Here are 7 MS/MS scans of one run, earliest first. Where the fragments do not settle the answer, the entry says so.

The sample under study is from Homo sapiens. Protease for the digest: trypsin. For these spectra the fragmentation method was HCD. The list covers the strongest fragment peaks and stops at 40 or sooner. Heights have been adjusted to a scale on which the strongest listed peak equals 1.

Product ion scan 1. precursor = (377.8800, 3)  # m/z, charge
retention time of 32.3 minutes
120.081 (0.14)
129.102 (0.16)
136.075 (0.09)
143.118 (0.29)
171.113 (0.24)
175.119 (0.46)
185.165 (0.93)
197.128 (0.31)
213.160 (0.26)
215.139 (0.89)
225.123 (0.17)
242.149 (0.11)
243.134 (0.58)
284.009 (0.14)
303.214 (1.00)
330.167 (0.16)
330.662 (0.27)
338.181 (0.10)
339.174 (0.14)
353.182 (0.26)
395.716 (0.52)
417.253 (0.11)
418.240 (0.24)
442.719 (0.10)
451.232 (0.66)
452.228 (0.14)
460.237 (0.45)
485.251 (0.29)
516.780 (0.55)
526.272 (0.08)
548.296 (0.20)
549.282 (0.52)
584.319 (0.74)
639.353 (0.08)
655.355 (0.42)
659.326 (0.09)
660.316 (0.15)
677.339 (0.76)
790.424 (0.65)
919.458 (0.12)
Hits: {"VLELQMN(+0.98)KR": "98%"}
Calculated monoisotopic mass: 1130.6118 Da | Intensity explained: 70% | Precursor neutral mass: 1130.618 Da
Peak assignments: 303.214 [y2] | 185.165 [a2] | 215.139 [LE-CO internal] | 677.339 [y5] | 451.232 [y7-H2O++] | 790.424 [y6] | 243.134 [LE internal] | 516.780 [y8++] | 549.282 [y4] | 395.716 [y6++] | 175.119 [y1] | 460.237 [y7++] | 330.662 [y5-NH3++] | 213.160 [b2] | 418.240 [y3] | 225.123 [LE-H2O internal] | 660.316 [y5-NH3] | 339.174 [y5++] | 919.458 [y7] | 242.149 [LQ internal]

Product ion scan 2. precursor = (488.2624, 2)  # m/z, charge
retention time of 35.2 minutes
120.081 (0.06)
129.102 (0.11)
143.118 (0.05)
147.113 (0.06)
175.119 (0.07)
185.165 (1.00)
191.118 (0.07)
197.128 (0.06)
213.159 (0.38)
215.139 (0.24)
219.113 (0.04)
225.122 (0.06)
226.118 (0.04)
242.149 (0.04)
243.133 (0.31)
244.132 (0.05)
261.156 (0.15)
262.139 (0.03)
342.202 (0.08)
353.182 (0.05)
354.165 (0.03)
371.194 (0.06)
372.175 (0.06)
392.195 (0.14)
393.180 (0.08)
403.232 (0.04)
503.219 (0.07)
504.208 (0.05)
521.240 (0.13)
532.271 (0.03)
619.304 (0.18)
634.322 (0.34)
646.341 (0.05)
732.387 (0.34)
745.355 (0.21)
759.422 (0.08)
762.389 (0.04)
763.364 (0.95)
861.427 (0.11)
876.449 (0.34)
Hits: {"VLELQ(+0.98)MNK": "60%", "VLELQMN(+0.98)K": "40%"}
Too few site-determining ions to place the modification firmly.
Precursor neutral mass: 974.510 Da
Peak assignments under the best match: 185.165 [a2] | 763.364 [y6] | 213.159 [b2] | 876.449 [y7] | 634.322 [y5] | 243.133 [LE internal] | 215.139 [LE-CO internal] | 745.355 [y6-H2O] | 261.156 [y2] | 392.195 [y3] | 521.240 [y4] | 129.102 [y1-H2O] | 342.202 [b3] | 503.219 [ELQ(+0.98)M internal] | 372.175 [ELQ(+0.98) internal] | 147.113 [y1] | 225.122 [LE-H2O internal] | 504.208 [y4-NH3] | 244.132 [y2-NH3] | 354.165 [ELQ(+0.98)-H2O internal]

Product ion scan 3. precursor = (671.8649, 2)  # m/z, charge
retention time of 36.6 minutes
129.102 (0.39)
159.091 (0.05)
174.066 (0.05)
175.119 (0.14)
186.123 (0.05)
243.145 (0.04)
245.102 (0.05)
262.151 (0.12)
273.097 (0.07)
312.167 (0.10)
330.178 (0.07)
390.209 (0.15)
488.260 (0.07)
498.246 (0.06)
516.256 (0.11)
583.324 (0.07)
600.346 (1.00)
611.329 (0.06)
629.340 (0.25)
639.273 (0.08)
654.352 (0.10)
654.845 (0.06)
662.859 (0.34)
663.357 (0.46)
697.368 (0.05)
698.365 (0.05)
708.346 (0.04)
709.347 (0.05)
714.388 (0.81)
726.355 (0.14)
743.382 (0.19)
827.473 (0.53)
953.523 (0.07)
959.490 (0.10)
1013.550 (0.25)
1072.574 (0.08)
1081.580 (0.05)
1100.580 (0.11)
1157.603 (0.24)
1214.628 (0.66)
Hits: {"KGGSWLNPIQSR": "99%"}
Calculated monoisotopic mass: 1341.7153 Da | Intensity explained: 85% | Precursor neutral mass: 1341.715 Da
Peak assignments: 600.346 [y5] | 714.388 [y6] | 1214.628 [y11] | 827.473 [y7] | 663.357 [prec-NH3++] | 662.859 [prec-H2O++] | 629.340 [b6] | 1013.550 [y8] | 1157.603 [y10] | 743.382 [b7] | 390.209 [y3] | 726.355 [b7-NH3] | 175.119 [y1] | 262.151 [y2] | 516.256 [b5] | 1100.580 [y9] | 312.167 [b4-H2O] | 330.178 [b4] | 583.324 [y5-NH3] | 488.260 [a5] | 953.523 [b9] | 498.246 [b5-H2O] | 611.329 [b6-H2O] | 159.091 [Imm-W] | 1081.580 [b10] | 186.123 [b2] | 697.368 [y6-NH3] | 243.145 [b3]

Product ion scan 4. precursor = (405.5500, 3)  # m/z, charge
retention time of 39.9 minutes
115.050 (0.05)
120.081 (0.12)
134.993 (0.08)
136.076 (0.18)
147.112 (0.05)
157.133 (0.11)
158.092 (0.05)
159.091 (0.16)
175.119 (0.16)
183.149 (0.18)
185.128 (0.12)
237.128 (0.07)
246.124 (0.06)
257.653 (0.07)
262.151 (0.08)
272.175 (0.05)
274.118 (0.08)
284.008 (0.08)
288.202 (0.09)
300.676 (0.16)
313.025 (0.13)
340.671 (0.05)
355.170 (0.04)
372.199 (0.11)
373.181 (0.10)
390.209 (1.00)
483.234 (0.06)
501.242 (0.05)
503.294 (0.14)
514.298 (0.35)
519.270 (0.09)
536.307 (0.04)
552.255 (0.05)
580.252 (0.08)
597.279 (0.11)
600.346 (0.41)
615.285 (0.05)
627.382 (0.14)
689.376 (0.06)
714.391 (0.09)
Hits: {"GGSWLNPIQSR": "90%"}
Calculated monoisotopic mass: 1213.6204 Da | Intensity explained: 57% | Precursor neutral mass: 1213.628 Da
Peak assignments: 390.209 [y3] | 600.346 [y5] | 159.091 [Imm-W] | 175.119 [y1] | 300.676 [y5++] | 503.294 [y4] | 372.199 [y3-H2O] | 597.279 [b6-H2O] | 373.181 [y3-NH3] | 714.391 [y6] | 262.151 [y2] | 274.118 [SW internal] | 246.124 [SW-CO internal] | 483.234 [b5-H2O] | 115.050 [b2] | 615.285 [b6] | 501.242 [b5] | 158.092 [y1-NH3]

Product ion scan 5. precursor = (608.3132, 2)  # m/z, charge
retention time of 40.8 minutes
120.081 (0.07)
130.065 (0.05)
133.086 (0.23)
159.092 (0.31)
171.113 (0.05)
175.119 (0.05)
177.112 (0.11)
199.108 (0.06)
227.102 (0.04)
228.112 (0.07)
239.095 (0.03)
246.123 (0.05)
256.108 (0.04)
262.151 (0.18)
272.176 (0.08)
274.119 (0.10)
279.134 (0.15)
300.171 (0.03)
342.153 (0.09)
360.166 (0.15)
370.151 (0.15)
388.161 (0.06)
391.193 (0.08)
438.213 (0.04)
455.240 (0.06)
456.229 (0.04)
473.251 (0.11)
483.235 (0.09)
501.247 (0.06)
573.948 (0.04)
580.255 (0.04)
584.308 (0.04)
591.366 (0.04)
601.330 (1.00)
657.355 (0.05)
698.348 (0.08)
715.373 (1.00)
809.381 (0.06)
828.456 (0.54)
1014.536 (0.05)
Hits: {"GGSWLNPIQ(+0.98)SR": "99%"}
Calculated monoisotopic mass: 1214.6044 Da | Intensity explained: 76% | Precursor neutral mass: 1214.612 Da
Peak assignments: 601.330 [y5] | 715.373 [y6] | 828.456 [y7] | 159.092 [Imm-W] | 262.151 [y2] | 360.166 [a4] | 370.151 [b4-H2O] | 473.251 [a5] | 274.119 [SW internal] | 483.235 [b5-H2O] | 698.348 [y6-NH3] | 272.176 [WL-CO internal] | 391.193 [y3] | 388.161 [b4] | 501.247 [b5] | 246.123 [SW-CO internal] | 175.119 [y1] | 1014.536 [y8] | 256.108 [SW-H2O internal] | 584.308 [y5-NH3] | 300.171 [WL internal]

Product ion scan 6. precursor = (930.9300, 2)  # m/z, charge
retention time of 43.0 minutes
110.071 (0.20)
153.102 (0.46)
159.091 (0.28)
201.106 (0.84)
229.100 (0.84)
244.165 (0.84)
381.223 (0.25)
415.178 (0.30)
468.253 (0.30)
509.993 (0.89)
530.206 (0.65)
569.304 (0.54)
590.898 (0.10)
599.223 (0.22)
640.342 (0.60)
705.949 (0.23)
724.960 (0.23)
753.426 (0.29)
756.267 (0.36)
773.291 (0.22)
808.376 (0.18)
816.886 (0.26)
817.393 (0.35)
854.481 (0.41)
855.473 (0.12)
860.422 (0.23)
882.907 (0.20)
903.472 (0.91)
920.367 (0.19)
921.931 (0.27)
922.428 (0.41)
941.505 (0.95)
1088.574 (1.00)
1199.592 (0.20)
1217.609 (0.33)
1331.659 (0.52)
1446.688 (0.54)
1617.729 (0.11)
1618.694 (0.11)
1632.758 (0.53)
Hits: {"PMWDNEFSTIATSHPK": "99%"}
Calculated monoisotopic mass: 1859.8512 Da | Intensity explained: 77% | Precursor neutral mass: 1859.845 Da
Peak assignments: 1088.574 [y10] | 941.505 [y9] | 201.106 [a2] | 244.165 [y2] | 229.100 [b2] | 530.206 [b4] | 640.342 [y6] | 1446.688 [y13] | 569.304 [y5] | 1632.758 [y14] | 1331.659 [y12] | 854.481 [y8] | 922.428 [prec-NH3++] | 756.267 [b6-NH3] | 817.393 [y14++ iso1] | 1217.609 [y11] | 415.178 [b3] | 468.253 [y4] | 753.426 [y7] | 159.091 [Imm-W] | 921.931 [prec-H2O++] | 816.886 [y14++] | 381.223 [y3] | 773.291 [b6] | 1199.592 [y11-H2O] | 110.071 [Imm-H] | 920.367 [b7] | 808.376 [y14-NH3++]

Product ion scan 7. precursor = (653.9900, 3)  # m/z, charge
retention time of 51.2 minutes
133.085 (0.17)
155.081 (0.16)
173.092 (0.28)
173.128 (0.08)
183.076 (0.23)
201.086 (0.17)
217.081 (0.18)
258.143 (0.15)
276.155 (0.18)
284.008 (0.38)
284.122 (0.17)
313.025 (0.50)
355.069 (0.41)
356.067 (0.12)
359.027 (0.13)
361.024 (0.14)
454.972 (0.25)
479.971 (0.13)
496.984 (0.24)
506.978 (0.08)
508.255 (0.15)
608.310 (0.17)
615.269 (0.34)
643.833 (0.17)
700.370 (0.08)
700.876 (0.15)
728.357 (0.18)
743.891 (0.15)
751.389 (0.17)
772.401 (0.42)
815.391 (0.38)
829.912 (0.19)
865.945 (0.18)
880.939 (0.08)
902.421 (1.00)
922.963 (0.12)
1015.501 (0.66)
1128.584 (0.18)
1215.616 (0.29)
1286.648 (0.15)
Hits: {"Q(+0.98)ATDGSLASILSSLSHDEK": "99%"}
Calculated monoisotopic mass: 1958.9433 Da | Intensity explained: 63% | Precursor neutral mass: 1958.948 Da
Peak assignments: 902.421 [y8] | 1015.501 [y9] | 772.401 [y15++] | 815.391 [y7] | 615.269 [y5] | 1215.616 [y11] | 173.092 [a2] | 183.076 [b2-H2O] | 829.912 [y16++] | 276.155 [y2] | 728.357 [y6] | 1128.584 [y10] | 217.081 [TD internal] | 284.122 [b3-H2O] | 643.833 [y12++] | 608.310 [y11++] | 201.086 [b2] | 508.255 [y9++] | 743.891 [y14++] | 258.143 [y2-H2O] | 1286.648 [y12] | 700.370 [y13++]